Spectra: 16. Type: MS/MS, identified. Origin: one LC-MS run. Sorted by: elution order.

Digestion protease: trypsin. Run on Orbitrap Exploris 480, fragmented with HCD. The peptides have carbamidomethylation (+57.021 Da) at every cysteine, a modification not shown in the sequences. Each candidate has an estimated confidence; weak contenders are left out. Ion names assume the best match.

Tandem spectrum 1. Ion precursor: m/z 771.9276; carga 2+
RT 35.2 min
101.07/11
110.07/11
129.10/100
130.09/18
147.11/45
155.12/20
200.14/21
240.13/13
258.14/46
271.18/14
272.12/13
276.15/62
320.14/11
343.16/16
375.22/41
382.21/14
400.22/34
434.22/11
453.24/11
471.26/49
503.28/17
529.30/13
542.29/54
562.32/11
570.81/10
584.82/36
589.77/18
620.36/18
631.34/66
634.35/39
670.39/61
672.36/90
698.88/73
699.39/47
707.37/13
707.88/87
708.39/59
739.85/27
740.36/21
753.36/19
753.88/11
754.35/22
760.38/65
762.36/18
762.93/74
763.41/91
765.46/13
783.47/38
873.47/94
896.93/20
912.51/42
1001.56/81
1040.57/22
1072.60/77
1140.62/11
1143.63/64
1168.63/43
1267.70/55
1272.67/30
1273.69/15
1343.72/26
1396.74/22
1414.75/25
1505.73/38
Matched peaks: 101.07 imm. Q | 129.10 y1-H2O+ | 130.09 y1-NH3+ | 147.11 y1+ | 200.14 b2+ | 258.14 y2-H2O+ | 271.18 b3+ | 272.12 int AAE | 276.15 y2+ | 343.16 int AAEA | 375.22 y3+ | 382.21 b4-H2O+ | 400.22 b4+ | 453.24 b5-H2O+ | 471.26 b5+ | 503.28 y4+ | 542.29 b6+ | 584.82 b12++ | 631.34 y6+ | 634.35 b13++ | 670.39 b7+ | 672.36 y13++ | 698.88 b14++ | 707.88 y14++ | 760.38 y7+ | 762.93 precursor-H2O++ | 763.41 precursor-NH3++ | 765.46 b8-H2O+ | 783.47 b8+ | 873.47 y8+ | 912.51 b9+ | 1001.56 y9+ | 1040.57 b11+ | 1072.60 y10+ | 1143.63 y11+ | 1168.63 b12+ | 1267.70 b13+ | 1272.67 y12+ | 1343.72 y13+ | 1396.74 b14+ | 1414.75 y14+
ID: KAAEAAKIEGAQVEK (almost certain, 99%)
Bond coverage: 13 of 14
Stretches of unproven order: G10-A11

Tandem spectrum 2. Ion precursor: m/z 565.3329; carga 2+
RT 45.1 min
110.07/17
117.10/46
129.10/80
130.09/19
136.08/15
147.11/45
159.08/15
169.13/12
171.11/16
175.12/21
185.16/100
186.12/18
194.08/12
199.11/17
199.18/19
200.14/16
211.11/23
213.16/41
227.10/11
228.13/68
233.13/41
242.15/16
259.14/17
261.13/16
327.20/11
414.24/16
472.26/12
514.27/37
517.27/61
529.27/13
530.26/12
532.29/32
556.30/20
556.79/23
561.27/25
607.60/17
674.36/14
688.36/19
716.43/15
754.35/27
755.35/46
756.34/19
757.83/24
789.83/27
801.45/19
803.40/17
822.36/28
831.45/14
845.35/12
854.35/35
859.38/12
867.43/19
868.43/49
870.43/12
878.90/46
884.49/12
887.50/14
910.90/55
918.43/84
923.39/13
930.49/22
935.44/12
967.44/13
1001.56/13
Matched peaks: 129.10 y1-H2O+ | 130.09 y1-NH3+ | 147.11 y1+ | 186.12 b2+ | 414.24 b4+ | 716.43 y7+ | 831.45 y8+ | 884.49 b9+ | 1001.56 y10+
ID: KGIDTLANAVK (highly likely, 90%)
Bond coverage: 6 of 10
From protein: Chaperonin GroEL (groL, A0A414L7M1)
Taxon: Bacteroides intestinalis
Stretches of unproven order: T5-A9
Likely co-fragmented peptide: LVDEINASNR, 2+, precursor 565.79. Ions: 175.12 y1+ | 213.16 b2+ | 561.27 y5+ | 674.36 y6+ | 803.40 y7+ | 918.43 y8+

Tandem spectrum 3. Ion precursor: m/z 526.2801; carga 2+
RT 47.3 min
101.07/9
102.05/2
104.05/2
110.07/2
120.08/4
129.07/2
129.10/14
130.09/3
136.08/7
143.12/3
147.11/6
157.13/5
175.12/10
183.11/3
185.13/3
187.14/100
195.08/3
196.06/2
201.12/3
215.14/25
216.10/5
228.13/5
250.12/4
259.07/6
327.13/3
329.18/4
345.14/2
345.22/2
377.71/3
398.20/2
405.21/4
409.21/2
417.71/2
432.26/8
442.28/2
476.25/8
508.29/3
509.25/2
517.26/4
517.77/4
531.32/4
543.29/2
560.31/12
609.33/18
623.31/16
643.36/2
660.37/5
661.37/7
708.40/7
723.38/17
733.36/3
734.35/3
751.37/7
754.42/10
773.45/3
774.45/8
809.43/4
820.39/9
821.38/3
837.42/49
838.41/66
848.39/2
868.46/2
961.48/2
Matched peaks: 101.07 imm. Q | 136.08 imm. Y | 175.12 y1+ | 187.14 a2+ | 215.14 b2+ | 216.10 int QS | 228.13 int LN | 329.18 b3+ | 345.22 y3+ | 432.26 y4+ | 517.77 precursor-NH3++ | 543.29 y5-NH3+ | 560.31 y5+ | 723.38 y6+ | 820.39 y7-NH3+ | 837.42 y7+
ID: TLNYQSGLR (almost certain, 99%)
Bond coverage: 6 of 8
Stretches of unproven order: T1-L2, G7-L8

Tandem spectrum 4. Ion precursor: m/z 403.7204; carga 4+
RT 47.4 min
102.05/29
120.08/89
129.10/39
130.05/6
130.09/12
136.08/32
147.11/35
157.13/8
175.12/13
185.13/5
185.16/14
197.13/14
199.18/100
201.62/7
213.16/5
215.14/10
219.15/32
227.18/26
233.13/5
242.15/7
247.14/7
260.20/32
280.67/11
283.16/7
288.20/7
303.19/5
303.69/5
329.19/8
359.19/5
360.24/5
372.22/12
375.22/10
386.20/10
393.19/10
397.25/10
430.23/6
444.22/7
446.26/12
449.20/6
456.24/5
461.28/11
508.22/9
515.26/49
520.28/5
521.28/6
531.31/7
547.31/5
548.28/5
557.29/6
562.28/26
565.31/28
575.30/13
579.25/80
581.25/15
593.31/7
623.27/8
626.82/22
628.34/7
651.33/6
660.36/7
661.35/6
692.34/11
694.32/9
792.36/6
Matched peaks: 120.08 imm. F | 129.10 y1-H2O+ | 130.09 y1-NH3+ | 147.11 y1+ | 219.15 a2+ | 247.14 b2+ | 283.16 y8+++ | 360.24 y3+ | 461.28 y4+ | 508.22 int PHGDT | 521.28 y10++ | 626.82 b13++
ID: FVIGGPHGDTGLTGRK (highly likely, 90%)
Bond coverage: 6 of 15
Stretches of unproven order: F1-V2, I3-P6, H7-G8, D9-L12, G14-R15

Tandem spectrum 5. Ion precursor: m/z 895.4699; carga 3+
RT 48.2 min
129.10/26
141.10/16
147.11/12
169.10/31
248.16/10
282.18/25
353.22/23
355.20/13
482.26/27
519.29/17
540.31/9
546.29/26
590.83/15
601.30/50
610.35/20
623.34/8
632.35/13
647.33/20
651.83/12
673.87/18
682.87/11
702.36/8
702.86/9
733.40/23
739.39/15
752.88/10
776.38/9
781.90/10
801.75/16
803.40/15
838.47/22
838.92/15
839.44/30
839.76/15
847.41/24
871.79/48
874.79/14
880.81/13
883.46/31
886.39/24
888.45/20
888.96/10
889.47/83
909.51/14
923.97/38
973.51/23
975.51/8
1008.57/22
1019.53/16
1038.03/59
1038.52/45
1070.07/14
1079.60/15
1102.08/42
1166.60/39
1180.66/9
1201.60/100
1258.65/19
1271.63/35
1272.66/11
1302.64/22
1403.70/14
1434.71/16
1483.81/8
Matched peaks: 129.10 y1-H2O+ | 141.10 a2+ | 147.11 y1+ | 169.10 b2+ | 248.16 y2+ | 282.18 b3+ | 353.22 b4+ | 355.20 int PEK | 482.26 b5+ | 540.31 b11++ | 546.29 y5+ | 590.83 b12++ | 601.30 y11++ | 610.35 b6+ | 632.35 b13-H2O++ | 647.33 y6+ | 651.83 y12++ | 682.87 b14-H2O++ | 702.36 y13++ | 702.86 y13++ isotope | 733.40 b15-H2O++ | 739.39 b7+ | 752.88 y14++ | 776.38 y7+ | 801.75 y23+++ | 803.40 y15++ | 838.47 b8+ | 838.92 y16++ | 839.44 y24+++ | 847.41 y8+ | 871.79 y25+++ | 888.45 y17++ | 889.47 precursor-H2O+++ | 909.51 b9+ | 923.97 y18++ | 973.51 y19++ | 975.51 y9+ | 1008.57 b10+ | 1019.53 b20++ | 1038.03 y20++ | 1070.07 b21++ | 1079.60 b11+ | 1102.08 y21++ | 1166.60 y22++ | 1180.66 b12+ | 1201.60 y11+ | 1258.65 y24++ | 1302.64 y12+ | 1403.70 y13+ | 1483.81 b15+
ID: APIAEKEVAVATTTTPEKAETPNSTK (almost certain, 99%)
Bond coverage: 22 of 25
From protein: Transcription termination factor Rho (rho, A0AAQ0RRM6)
Taxon: Bacteroides intestinalis
Stretches of unproven order: P16-E17, P22-S24

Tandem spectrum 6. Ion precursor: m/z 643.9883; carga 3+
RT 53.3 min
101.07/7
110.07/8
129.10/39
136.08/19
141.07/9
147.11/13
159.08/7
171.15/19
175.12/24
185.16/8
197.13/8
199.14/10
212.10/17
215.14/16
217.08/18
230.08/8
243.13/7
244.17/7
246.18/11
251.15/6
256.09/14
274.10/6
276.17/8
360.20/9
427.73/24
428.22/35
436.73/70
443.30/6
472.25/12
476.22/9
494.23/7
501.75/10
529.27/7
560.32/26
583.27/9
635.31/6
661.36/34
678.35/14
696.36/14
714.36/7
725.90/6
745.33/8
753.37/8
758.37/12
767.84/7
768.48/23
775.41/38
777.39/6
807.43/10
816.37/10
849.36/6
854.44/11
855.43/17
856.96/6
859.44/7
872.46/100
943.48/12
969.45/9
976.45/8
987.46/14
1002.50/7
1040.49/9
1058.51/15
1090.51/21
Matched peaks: 141.07 int GT-H2O | 159.08 int GT | 175.12 y1+ | 212.10 int PN | 215.14 a2+ | 217.08 int TD | 243.13 b2+ | 256.09 int GTD-H2O | 274.10 int GTD | 276.17 y2+ | 427.73 y8-H2O++ | 428.22 y8-NH3++ | 436.73 y8++ | 472.25 y9++ | 494.23 b9++ | 560.32 y5+ | 583.27 b5-H2O+ | 661.36 y6+ | 696.36 b6-H2O+ | 714.36 b6+ | 753.37 b7-H2O+ | 758.37 y7-NH3+ | 775.41 y7+ | 854.44 y8-H2O+ | 855.43 y8-NH3+ | 872.46 y8+ | 943.48 y9+ | 969.45 b9-H2O+ | 987.46 b9+ | 1040.49 b10-H2O+ | 1058.51 b10+
ID: EIKDDIGTDAPNTGNLTR (almost certain, 99%)
Bond coverage: 9 of 17
From protein: Uracil-DNA glycosylase (ung, A0A3E4KYN3)
Taxon: Bacteroides intestinalis
Stretches of unproven order: E1-I2, K3-I6, G7-D9, G14-L16

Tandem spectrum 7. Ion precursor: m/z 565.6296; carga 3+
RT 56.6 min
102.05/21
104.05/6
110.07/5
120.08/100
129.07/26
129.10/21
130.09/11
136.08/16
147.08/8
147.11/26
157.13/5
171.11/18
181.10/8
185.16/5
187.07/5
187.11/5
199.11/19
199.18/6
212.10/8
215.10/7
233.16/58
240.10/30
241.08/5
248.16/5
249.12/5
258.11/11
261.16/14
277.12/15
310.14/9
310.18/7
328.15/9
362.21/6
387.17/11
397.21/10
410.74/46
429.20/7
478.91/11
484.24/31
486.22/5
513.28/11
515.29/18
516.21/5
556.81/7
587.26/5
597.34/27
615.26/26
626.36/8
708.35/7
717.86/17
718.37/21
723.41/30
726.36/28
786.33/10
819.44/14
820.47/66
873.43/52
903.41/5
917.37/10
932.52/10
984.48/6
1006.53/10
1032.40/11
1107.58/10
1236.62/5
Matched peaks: 102.05 imm. E | 110.07 imm. H | 120.08 imm. F | 129.10 y1-H2O+ | 130.09 y1-NH3+ | 147.11 y1+ | 171.11 int LG | 181.10 int PT-H2O | 187.07 int GE | 199.11 int PT | 233.16 a2+ | 248.16 y2+ | 261.16 b2+ | 310.14 int PTE-H2O | 328.15 int PTE | 362.21 y7++ | 410.74 y8++ | 429.20 int PTET | 478.91 y14+++ | 486.22 int PTETG | 513.28 y5+ | 615.26 int PTETGE | 626.36 y6+ | 717.86 y14++ | 723.41 y7+ | 820.47 y8+ | 1006.53 y10+ | 1107.58 y11+ | 1236.62 y12+
ID: FLPTETGEPPLGHATK (almost certain, 99%)
Bond coverage: 10 of 15
Stretches of unproven order: F1-L2, P3-T4, G7-E8, G12-A14
Likely co-fragmented peptide: EQFELSSYK, 2+, precursor 565.77. Ions: 258.11 b2+ | 310.18 y2+ | 397.21 y3+ | 484.24 y4+ | 726.36 y6+ | 873.43 y7+

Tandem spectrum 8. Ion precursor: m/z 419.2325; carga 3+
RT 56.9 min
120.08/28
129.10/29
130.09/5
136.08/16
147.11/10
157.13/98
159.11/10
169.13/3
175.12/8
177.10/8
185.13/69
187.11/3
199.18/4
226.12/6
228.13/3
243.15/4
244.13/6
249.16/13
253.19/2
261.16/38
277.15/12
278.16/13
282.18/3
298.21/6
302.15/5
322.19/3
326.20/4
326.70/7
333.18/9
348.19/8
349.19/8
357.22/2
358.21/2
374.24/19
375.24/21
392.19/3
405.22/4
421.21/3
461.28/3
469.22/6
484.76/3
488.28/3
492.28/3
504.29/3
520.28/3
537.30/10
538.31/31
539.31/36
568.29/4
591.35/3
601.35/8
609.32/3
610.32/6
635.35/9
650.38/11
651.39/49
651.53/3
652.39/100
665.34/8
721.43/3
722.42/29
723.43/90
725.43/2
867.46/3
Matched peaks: 120.08 imm. F | 136.08 imm. Y | 175.12 y1+ | 322.19 y2+ | 333.18 y5++ | 405.22 y3-CH4SO+ | 469.22 y3+ | 492.28 b4+ | 568.29 y4+ | 591.35 b5+ | 601.35 y5-CH4SO+ | 665.34 y5+
ID: VKYTVPVM[Oxidation]FR (highly likely, 90%)
Bond coverage: 6 of 9
Stretches of unproven order: V1-T4

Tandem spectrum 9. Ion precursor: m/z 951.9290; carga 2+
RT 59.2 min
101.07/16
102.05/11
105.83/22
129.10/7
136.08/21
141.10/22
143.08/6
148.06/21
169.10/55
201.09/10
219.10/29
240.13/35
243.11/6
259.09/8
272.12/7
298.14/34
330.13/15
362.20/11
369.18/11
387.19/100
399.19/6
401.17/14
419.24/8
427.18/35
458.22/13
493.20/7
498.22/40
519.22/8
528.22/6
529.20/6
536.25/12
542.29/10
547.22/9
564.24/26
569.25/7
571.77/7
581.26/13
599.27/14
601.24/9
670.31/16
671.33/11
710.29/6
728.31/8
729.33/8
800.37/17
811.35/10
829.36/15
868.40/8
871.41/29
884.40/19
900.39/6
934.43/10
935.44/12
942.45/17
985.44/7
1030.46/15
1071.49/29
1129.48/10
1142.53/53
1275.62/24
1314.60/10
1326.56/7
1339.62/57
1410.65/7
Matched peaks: 101.07 imm. Q | 102.05 imm. E | 129.10 y1-H2O+ | 136.08 imm. Y | 362.20 y3+ | 493.20 b4+ | 536.25 a5+ | 547.22 b5-NH3+ | 564.24 b5+ | 670.31 y11++ | 868.40 y7+ | 1129.48 y9+ | 1275.62 y11-CH4SO+ | 1339.62 y11+ | 1410.65 y12+
ID: YSQNAPLNM[Oxidation]YDEVNTK (highly likely, 90%)
Bond coverage: 5 of 15
Stretches of unproven order: Y1-N4, P6-L7, N8-M9, Y10-V13, N14-K16
Likely co-fragmented peptide: AAEEAEKAAAEAPAEEATETPAEEAPAAE, 3+, precursor 952.10. Ions: 143.08 b2+ | 148.06 y1+ | 219.10 y2+ | 272.12 b3+ | 387.19 y4+ | 458.22 y5+ | 601.24 b6+ | 800.37 b8+ | 871.41 b9+ | 884.40 y9+ | 942.45 b10+ | 985.44 y10+ | 1071.49 b11+ | 1142.53 b12+

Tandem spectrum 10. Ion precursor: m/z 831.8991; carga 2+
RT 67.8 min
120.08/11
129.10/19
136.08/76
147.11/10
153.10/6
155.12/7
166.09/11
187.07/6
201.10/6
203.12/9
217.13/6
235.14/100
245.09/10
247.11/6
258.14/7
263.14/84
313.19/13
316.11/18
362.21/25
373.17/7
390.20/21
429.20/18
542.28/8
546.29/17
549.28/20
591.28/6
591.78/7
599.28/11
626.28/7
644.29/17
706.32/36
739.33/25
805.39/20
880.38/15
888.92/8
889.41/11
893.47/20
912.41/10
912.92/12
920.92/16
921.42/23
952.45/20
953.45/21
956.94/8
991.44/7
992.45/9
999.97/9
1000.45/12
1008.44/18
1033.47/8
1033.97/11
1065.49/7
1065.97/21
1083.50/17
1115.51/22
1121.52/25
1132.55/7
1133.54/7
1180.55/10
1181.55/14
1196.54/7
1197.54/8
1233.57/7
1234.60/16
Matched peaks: 136.08 imm. Y | 187.07 b2+ | 316.11 b3+ | 429.20 b4+ | 542.28 b5+ | 549.28 y4+ | 880.38 y7+ | 1008.44 y8+ | 1121.52 y9+ | 1234.60 y10+
ID: ADEIILQDTDPNYR (almost certain, 99%)
Bond coverage: 7 of 13
Stretches of unproven order: A1-D2, D8-D10, P11-R14
Likely co-fragmented peptide: YVVMSAPSKDDTPM[Oxidation]FVCGVNEK, 3+, precursor 830.72. Ions: 147.11 y1+ | 263.14 b2+ | 362.21 b3+ | 390.20 y3+ | 546.29 y5+ | 706.32 y6+ | 805.39 y7+ | 952.45 y8+ | 1196.54 y10+

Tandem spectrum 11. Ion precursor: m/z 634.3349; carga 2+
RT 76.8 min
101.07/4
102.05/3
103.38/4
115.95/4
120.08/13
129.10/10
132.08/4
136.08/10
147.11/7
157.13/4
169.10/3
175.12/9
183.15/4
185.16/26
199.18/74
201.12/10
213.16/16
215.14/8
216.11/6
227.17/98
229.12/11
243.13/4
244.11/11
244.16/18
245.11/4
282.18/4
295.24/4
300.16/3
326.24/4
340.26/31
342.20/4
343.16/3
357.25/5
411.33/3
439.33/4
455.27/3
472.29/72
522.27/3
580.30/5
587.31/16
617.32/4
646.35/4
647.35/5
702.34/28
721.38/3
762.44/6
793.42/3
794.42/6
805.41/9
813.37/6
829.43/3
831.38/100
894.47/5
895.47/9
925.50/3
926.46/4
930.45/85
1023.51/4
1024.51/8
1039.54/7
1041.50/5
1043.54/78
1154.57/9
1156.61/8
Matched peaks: 102.05 imm. E | 129.10 y1-H2O+ | 136.08 imm. Y | 147.11 y1+ | 201.12 a2+ | 229.12 b2+ | 244.16 y2+ | 343.16 b3+ | 357.25 y3+ | 762.44 y6+ | 925.50 y7+ | 1024.51 b8+ | 1039.54 y8+ | 1154.57 y9+
ID: IDNYEYLLPK (highly likely, 90%)
Bond coverage: 7 of 9
Stretches of unproven order: E5-L7
Likely co-fragmented peptide: GWETFTDAAIR, 2+, precursor 633.81. Ions: 175.12 y1+ | 244.11 b2+ | 646.35 y6+ | 793.42 y7+ | 894.47 y8+ | 1023.51 y9+

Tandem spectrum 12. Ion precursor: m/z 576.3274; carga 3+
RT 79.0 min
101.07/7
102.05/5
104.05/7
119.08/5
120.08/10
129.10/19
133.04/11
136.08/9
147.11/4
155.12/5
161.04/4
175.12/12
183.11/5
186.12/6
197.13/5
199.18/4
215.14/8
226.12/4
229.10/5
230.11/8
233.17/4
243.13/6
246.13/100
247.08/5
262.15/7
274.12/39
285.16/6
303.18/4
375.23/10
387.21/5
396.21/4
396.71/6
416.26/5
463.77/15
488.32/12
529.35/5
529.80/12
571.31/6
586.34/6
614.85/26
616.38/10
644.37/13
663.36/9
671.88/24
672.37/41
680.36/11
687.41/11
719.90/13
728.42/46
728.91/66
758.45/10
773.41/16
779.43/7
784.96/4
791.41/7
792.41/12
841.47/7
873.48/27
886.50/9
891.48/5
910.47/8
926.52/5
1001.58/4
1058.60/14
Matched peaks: 101.07 imm. Q | 102.05 imm. E | 175.12 y1+ | 230.11 b2+ | 303.18 y2+ | 416.26 y3+ | 529.35 y4+ | 644.37 y5+ | 773.41 y6+ | 841.47 b7+ | 886.50 y7+
ID: TQLKEIQIEDLLQR (highly likely, 90%)
Bond coverage: 8 of 13
Stretches of unproven order: T1-Q2, L3-Q7
Likely co-fragmented peptide: CILNGLGKDAAQIISR, 3+, precursor 576.98. Ions: 262.15 y2+ | 274.12 b2+ | 375.23 y3+ | 387.21 b3+ | 488.32 y4+ | 616.38 y5+ | 687.41 y6+ | 758.45 y7+ | 873.48 y8+ | 1001.58 y9+ | 1058.60 y10+

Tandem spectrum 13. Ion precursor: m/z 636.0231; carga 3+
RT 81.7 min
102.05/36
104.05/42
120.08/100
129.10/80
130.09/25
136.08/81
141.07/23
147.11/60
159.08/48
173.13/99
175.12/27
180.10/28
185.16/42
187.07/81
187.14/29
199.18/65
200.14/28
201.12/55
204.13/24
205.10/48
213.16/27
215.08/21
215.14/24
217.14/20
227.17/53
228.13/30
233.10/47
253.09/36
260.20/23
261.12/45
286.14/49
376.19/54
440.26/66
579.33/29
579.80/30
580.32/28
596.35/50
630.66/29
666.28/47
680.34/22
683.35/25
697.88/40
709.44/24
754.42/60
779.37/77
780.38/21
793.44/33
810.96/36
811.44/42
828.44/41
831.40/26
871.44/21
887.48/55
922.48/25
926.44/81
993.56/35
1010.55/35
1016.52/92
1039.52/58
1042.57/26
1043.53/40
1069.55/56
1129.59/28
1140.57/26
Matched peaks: 102.05 imm. E | 129.10 y1-H2O+ | 130.09 y1-NH3+ | 136.08 imm. Y | 147.11 y1+ | 159.08 a2+ | 187.07 b2+ | 286.14 b3+ | 697.88 y12++ | 754.42 y13++ | 810.96 y14++ | 993.56 y8+
ID: GEVIINSSILDDKVLYK (highly likely, 90%)
Bond coverage: 6 of 16
Stretches of unproven order: G1-E2, N6-I9, L10-Y16
Likely co-fragmented peptide: DHGLENLIEGELRPGMK, 3+, precursor 636.65. Ions: 253.09 b2+ | 666.28 b6+ | 779.37 b7+ | 887.48 y8+ | 1016.52 y9+

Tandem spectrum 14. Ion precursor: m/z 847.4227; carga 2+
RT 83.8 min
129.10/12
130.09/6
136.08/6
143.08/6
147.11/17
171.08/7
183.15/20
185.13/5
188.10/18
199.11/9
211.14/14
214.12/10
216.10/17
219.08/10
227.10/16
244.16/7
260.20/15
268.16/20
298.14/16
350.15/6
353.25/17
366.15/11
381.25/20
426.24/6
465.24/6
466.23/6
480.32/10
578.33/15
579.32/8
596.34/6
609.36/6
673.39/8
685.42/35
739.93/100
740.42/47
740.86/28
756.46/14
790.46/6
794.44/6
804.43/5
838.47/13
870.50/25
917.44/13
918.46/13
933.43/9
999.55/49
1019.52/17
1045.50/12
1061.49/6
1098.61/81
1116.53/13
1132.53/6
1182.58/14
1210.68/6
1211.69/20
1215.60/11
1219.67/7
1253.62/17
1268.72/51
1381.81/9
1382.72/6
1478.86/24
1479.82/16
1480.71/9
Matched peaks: 129.10 y1-H2O+ | 130.09 y1-NH3+ | 147.11 y1+ | 219.08 b2+ | 260.20 y2+ | 366.15 b3+ | 917.44 y8+ | 1045.50 y10+ | 1116.53 y11+ | 1215.60 y12+
ID: AM[Oxidation]FIVAGAPANMDELK (highly likely, 90%); alternatively VNPEAYTNMANDILK with an M+1 precursor (less likely, 5%)
The evidence is split between these peptides.
Bond coverage: 8 of 15
From protein: Methylmalonyl-CoA mutase small subunit (mutA, A0A414LG78)
Taxon: Bacteroides intestinalis
Stretches of unproven order: A1-M2, G7-A8, P9-E14
Likely co-fragmented peptide: NTPLGIVENAPTQVLK, 2+, precursor 847.48. Ions: 216.10 b2+ | 426.24 b4+ | 596.34 b6+ | 685.42 y6+ | 756.46 y7+ | 870.50 y8+ | 999.55 y9+ | 1098.61 y10+ | 1211.69 y11+ | 1268.72 y12+ | 1381.81 y13+ | 1478.86 y14+

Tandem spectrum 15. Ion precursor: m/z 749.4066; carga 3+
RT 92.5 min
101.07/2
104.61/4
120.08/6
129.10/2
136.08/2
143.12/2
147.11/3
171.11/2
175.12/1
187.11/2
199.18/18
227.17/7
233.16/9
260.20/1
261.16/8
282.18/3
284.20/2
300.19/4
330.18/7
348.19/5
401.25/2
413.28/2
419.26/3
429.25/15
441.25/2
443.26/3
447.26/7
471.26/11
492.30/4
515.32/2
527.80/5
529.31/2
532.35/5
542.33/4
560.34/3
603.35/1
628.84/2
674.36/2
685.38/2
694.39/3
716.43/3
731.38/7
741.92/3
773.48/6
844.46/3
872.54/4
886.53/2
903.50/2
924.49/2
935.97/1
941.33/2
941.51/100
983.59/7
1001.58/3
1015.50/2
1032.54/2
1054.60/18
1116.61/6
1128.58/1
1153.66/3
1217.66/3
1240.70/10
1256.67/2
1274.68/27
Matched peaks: 101.07 imm. Q | 129.10 y1-H2O+ | 136.08 imm. Y | 143.12 a2+ | 147.11 y1+ | 171.11 b2+ | 260.20 y2+ | 492.30 y9++ | 603.35 y5+ | 716.43 y6+ | 844.46 y15++ | 886.53 y8+ | 983.59 y9+ | 1240.70 y11+
ID: GLSSLTNGYLEQPGIIQSQLK (highly likely, 90%)
Bond coverage: 9 of 20
Stretches of unproven order: G1-L2, S3-T6, N7-L10, E11-Q12, G14-I15, Q17-Q19

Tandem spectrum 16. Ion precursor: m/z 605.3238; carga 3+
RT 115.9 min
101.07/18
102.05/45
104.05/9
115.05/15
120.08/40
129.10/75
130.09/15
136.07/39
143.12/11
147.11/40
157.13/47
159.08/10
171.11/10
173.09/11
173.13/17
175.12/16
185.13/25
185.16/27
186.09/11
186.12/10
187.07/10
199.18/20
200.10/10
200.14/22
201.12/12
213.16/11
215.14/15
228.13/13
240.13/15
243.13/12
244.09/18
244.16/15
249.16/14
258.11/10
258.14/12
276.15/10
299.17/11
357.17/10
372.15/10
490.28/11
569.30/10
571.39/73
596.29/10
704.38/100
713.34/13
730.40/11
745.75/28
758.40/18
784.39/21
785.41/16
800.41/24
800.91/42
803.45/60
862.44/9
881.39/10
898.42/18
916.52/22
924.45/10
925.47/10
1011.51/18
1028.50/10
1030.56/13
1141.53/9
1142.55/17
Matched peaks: 102.05 imm. E | 115.05 b2+ | 129.10 y1-H2O+ | 130.09 y1-NH3+ | 147.11 y1+ | 228.13 int GAV | 244.09 b3+ | 258.11 int EGA | 258.14 y2-H2O+ | 276.15 y2+ | 299.17 int LAN | 372.15 b5+ | 490.28 y4+ | 704.38 y6+ | 713.34 b8+ | 784.39 b9+ | 803.45 y7+ | 881.39 b10-NH3+ | 898.42 b10+ | 916.52 y8+ | 1011.51 b11+ | 1030.56 y9+
ID: GGEGAVELANLVVDTIEK (almost certain, 99%)
Bond coverage: 11 of 17
From protein: Formate--tetrahydrofolate ligase (fhs, A0A6N2U0T6)
Taxon: Bacteroides intestinalis
Stretches of unproven order: G4-A5, V6-L8, V13-D14, T15-I16